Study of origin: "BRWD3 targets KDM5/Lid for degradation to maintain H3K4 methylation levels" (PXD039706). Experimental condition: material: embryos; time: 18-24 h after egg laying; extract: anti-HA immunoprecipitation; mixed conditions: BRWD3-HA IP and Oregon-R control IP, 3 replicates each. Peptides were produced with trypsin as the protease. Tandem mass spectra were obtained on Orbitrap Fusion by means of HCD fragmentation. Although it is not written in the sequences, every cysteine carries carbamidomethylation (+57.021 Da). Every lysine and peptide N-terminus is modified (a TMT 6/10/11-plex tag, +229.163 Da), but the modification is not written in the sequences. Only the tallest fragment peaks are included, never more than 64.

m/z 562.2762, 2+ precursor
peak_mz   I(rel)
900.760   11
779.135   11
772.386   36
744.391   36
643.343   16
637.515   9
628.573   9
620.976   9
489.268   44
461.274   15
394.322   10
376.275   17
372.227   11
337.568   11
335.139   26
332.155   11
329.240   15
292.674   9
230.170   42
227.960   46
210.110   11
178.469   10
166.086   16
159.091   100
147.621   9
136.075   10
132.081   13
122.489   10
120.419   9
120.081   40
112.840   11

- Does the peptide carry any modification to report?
  No, nothing to report.

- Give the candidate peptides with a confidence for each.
  VCPGEWF (prob. 98%)

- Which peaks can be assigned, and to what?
  y_1 (166.086), b_1 (329.240), b_2 (489.268), b_4 (643.343), b_5 (772.386), a_2 (461.274), a_5 (744.391), Imm-F (120.081), Imm-W (159.091), intact tag (230.170)

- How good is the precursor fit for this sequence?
  The error is +0.7 ppm, given a calculated m/z of 562.2758.